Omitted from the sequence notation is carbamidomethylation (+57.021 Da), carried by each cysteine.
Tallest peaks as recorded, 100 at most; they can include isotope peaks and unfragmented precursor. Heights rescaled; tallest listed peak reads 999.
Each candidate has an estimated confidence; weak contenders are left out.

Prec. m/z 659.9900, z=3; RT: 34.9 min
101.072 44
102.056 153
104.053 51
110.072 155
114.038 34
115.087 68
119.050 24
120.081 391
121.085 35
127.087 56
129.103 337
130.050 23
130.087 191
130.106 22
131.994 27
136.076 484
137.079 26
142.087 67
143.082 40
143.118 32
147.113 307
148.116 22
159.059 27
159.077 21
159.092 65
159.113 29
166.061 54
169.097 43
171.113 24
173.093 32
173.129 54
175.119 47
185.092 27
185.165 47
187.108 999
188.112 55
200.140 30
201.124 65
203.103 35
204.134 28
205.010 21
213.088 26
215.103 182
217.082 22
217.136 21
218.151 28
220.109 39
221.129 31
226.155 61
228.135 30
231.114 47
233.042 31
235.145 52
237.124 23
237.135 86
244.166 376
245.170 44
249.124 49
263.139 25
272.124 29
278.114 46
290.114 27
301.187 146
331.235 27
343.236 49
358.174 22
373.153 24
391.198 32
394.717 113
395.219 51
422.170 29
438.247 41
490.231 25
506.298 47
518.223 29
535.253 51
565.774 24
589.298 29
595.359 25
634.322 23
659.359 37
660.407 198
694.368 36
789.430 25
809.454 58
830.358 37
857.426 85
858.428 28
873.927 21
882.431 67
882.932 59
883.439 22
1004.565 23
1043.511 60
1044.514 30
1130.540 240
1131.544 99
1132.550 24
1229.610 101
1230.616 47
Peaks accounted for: 187.108 = a(2), 136.076 = imm Y, 129.103 = y(1)-H2O, 147.113 = y(1), 1130.540 = y(9), 130.087 = y(1)-NH3, 215.103 = b(2), 110.072 = imm H, 301.187 = y(3), 1229.610 = y(10), 1131.544 = y(9) 13C, 857.426 = y(7), 882.431 = y(15) 2+, 159.092 = imm W, 1043.511 = y(8), 882.932 = y(15) 2+ 13C, 188.112 = a(2) 13C, 1230.616 = y(10) 13C, 278.114 = int(YN), 101.072 = imm Q, 438.247 = y(4), 694.368 = y(6), 391.198 = int(YNL), 228.135 = int(NL), 200.140 = int(NL-CO), 1044.514 = y(8) 13C, 272.124 = b(3), 422.170 = int(GSYN), 204.134 = y(2), 858.428 = y(7) 13C, 137.079 = imm Y 13C, 565.774 = y(9) 2+, 1132.550 = y(9) 13C2, 130.106 = y(1)-H2O 13C, 883.439 = y(15) 2+ 13C2, 148.116 = y(1) 13C
Ranking:
#1 DVGSYNLVSWYQQHPGK, 99%
PTMs: none; Chemical formula: C90H128N24O27; Monoisotopic mass: 1976.9381 Da; Precursor error: +5.1 ppm; Explained intensity: 55%; Cleavages seen: 11 of 16; Source protein: Immunoglobulin lambda variable 2-23 (IGLV2-23, P01705); Protein positions: 47-63; Taxon: Homo sapiens

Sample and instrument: Sample from Homo sapiens. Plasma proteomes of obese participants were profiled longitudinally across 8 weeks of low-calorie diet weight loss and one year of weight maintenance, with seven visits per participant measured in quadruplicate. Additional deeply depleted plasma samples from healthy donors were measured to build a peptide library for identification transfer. Experimental condition: material: blood plasma; clinical group: obesity; extract: undepleted plasma digest. These are HCD spectra.